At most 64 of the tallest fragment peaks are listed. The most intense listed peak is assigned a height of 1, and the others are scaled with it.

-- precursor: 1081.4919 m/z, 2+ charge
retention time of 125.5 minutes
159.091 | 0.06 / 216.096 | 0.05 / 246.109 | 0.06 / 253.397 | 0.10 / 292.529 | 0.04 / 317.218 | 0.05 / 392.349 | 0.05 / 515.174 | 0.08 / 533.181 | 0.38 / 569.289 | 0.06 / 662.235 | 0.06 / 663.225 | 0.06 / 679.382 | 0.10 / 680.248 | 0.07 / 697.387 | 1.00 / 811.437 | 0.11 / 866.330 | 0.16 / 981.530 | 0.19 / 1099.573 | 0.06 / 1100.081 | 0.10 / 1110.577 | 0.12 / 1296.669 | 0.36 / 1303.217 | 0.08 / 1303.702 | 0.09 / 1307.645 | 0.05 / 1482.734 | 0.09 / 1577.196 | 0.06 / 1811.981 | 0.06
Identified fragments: y3 +GIK at 317.218; y7 at 697.387; y8 +N at 811.437; y10 +GL at 981.530; y11 +E at 1110.577; y12 +W at 1296.669; y13 +W at 1482.734; b2 +[Carbamidomethyl]-TS at 246.109; b5 +DGD at 533.181; b6 +F at 680.248; b7 +W at 866.330; y7-H2O at 679.382; b5-H2O at 515.174; b6-H2O at 662.235; W immonium at 159.091
Likeliest peptide: [Carbamidomethyl]-TSDGDFWWEGLNPPADGIK (moderate)
Precursor neutral mass: 2160.969 Da

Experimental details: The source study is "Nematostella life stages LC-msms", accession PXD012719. The sample comes from Nematostella vectensis. Proteolytic enzyme: trypsin. Spectra were recorded on Q Exactive using HCD fragmentation.